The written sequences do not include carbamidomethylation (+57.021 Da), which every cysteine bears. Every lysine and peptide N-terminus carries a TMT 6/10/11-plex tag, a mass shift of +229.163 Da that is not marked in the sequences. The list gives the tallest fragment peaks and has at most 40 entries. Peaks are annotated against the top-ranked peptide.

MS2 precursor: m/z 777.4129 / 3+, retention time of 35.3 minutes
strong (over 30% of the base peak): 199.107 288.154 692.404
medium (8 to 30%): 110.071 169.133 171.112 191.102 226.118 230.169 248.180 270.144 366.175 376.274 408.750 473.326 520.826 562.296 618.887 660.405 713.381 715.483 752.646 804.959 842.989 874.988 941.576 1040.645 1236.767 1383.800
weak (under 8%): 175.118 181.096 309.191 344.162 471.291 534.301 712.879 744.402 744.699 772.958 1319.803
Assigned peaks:
288.15  y3
692.40  b9++
199.11  int PT
230.17  intact tag
520.83  b6++
171.11  int PT-CO
1040.65  b6
874.99  b13-H3PO4++
191.10  y2
618.89  b8++
1383.80  b9
226.12  int PQ
715.48  b3
941.58  b5
804.96  b11++
270.14  y3-H2O
1236.77  b8
1319.80  b9-CH4SO
471.29  b5++
181.10  int PT-H2O
344.16  int PVM(+15.99)
Peptide matches:
#1 GAKPEVPVM(+15.99)PQGT(+79.97)PVPTA (almost certain)
Modified residues: oxidation on M9 and phosphorylation on T13 | Chemical formula: C95[13C]8H171N22[15N]2O32PS | Share of listed intensity explained: 68% | Bond coverage: 8 of 17 | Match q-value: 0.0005 | Protein match: DNA-(apurinic or apyrimidinic site) lyase (rps3, Q7ZVD9) | Location: 228-245 | Protein's organism: Danio rerio | Observed mass: 2329.217 Da

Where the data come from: Organism: Danio rerio. Liver lysis in 8 M urea, trypsin digestion, TMT labelling and pooling, high-pH reverse-phase fractionation into 6 fractions, IMAC phosphopeptide enrichment; nanoLC (EASY-nLC 1000) Q Exactive Plus DDA, HCD. Sample details: material: liver; extract: IMAC phosphopeptide enrichment; tmt mix: wild type and elovl6 knockout livers. Cleaved with trypsin. Spectra from Q Exactive Plus, fragmentation method HCD.